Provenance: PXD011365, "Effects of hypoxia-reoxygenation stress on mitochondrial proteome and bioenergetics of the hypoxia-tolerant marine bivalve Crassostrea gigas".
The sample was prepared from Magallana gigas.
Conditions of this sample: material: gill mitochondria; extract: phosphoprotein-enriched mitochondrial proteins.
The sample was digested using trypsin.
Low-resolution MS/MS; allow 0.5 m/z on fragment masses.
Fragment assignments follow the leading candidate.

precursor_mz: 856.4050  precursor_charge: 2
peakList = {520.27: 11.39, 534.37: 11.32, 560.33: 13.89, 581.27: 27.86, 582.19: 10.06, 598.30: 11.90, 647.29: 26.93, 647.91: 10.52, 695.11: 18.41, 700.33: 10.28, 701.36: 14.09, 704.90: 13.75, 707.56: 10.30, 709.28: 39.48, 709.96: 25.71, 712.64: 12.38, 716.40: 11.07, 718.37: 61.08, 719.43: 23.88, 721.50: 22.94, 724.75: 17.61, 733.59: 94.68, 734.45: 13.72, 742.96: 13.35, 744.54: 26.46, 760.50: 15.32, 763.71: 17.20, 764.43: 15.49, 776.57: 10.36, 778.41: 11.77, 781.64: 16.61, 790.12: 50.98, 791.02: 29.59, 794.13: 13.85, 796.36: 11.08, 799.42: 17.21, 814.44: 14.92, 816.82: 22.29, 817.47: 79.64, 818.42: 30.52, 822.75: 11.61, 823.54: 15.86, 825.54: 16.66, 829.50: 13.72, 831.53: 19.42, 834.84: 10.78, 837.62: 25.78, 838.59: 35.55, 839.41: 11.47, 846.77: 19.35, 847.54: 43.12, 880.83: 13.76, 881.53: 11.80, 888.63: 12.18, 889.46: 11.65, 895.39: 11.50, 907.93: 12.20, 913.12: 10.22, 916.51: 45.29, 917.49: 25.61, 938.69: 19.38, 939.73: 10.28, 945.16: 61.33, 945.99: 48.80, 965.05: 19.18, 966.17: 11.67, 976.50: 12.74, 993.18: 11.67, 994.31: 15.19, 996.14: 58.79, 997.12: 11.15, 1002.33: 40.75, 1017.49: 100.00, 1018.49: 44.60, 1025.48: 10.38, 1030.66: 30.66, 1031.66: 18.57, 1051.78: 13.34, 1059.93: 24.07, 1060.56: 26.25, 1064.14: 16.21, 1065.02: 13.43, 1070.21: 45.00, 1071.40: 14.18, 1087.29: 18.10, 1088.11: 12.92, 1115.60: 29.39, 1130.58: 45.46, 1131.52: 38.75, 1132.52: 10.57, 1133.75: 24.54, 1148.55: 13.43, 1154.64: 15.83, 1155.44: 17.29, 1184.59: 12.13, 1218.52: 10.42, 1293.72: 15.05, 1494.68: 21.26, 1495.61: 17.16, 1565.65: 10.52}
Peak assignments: y5 581.27; b5 582.19; y6-H2O 700.33; y6-NH3 701.36; y12²⁺ 704.90; y6 718.37; y6 isotope 719.43; y13²⁺ 733.59; b7 796.36; y7-H2O 799.42; y7 817.47; y7 isotope 818.42; parent-H2O²⁺ 847.54; b8 895.39; y8 916.51; y8 isotope 917.49; b9-H2O 976.50; y9 1017.49; y9 isotope 1018.49; y10 1130.58; b11 1218.52; y11 1293.72; b13 1494.68; b13 isotope 1495.61; b14 1565.65
Putative IDs:
#1 MDGDYLTVVHSFEAK (0.99)
Calculated monoisotopic mass: 1710.7923 Da | Mass error: +1.8 ppm | Explained intensity: 35% | Bonds covered: 12 of 14 | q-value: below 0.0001 | Stretches of unproven order: M1-D2, F12-E13